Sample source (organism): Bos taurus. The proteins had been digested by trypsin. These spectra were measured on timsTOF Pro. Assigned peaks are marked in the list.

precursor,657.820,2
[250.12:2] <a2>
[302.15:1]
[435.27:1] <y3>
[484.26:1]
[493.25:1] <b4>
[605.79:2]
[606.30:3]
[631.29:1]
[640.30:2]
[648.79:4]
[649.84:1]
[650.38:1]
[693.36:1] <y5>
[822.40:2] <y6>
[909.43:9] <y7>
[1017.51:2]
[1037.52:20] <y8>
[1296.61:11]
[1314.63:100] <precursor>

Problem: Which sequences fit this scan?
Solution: {"NYKSEEEFIR": "99%"}

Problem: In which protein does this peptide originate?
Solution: Lysine--tRNA ligase (KARS1, F1MMK8), residues 342 to 351 (other genes whose proteins hold it: 1).

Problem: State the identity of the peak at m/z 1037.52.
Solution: The identity of the m/z 1037.52 peak is y8: the last 8 residues (KSEEEFIR), charge 1+.

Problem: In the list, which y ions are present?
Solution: y3, y5, y6, y7 and y8.